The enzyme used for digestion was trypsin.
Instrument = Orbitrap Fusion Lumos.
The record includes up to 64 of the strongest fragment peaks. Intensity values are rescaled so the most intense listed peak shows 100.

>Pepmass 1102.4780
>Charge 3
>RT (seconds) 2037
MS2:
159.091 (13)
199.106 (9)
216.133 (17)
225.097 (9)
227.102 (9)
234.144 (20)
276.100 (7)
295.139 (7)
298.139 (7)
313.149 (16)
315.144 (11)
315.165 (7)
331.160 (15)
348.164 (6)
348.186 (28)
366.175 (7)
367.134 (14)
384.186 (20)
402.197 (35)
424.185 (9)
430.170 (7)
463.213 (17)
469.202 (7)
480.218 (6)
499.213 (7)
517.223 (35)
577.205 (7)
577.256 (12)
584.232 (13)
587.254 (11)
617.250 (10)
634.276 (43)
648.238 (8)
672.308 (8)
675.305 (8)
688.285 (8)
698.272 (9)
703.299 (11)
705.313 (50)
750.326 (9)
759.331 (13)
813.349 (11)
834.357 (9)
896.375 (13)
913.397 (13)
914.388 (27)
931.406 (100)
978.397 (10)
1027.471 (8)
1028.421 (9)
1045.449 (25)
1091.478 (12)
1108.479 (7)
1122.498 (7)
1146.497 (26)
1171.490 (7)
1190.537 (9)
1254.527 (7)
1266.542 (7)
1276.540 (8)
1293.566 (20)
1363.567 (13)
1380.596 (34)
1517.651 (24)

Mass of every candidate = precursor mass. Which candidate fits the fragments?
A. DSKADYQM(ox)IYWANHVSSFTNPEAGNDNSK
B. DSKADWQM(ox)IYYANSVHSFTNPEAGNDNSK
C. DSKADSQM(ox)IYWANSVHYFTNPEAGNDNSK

DSKADWQM(ox)IYYANSVHSFTNPEAGNDNSK, option B. Compare the matched b and y ions: 15 for A, 20 for B and 14 for C.

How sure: high
Identified fragments: Imm-W at 159.09 | internal PE-CO at 199.11 | y2-H2O at 216.13 | internal HS at 225.10 | internal PE at 227.10 | y2 at 234.14 | internal QM(ox) at 276.10 | internal PEA at 298.14 | b3-H2O at 313.15 | internal WQ at 315.14 | internal KAD at 315.17 | b3 at 331.16 | y3 at 348.19 | b4-H2O at 384.19 | b4 at 402.20 | internal M(ox)IY at 424.19 | internal DWQ at 430.17 | y4 at 463.21 | internal PEAGN at 469.20 | b5-H2O at 499.21 | b5 at 517.22 | internal DWQM(ox) at 577.21 | y5 at 577.26 | internal PEAGND at 584.23 | internal M(ox)IYY at 587.25 | y6-NH3 at 617.25 | y6 at 634.28 | a6 at 675.31 | y7-NH3 at 688.29 | b6 at 703.30 | y7 at 705.31 | y14-H2O^2 at 750.33 | y14^2 at 759.33 | b7-H2O at 813.35 | y8 at 834.36 | y9-H2O at 913.40 | y9-NH3 at 914.39 | y9 at 931.41 | b8 at 978.40 | y10-NH3 at 1028.42 | y10 at 1045.45 | b9 at 1091.48 | y11 at 1146.50 | b10-CH4SO at 1190.54 | y12-NH3 at 1276.54 | y12 at 1293.57 | y13-NH3 at 1363.57 | y13 at 1380.60 | y14 at 1517.65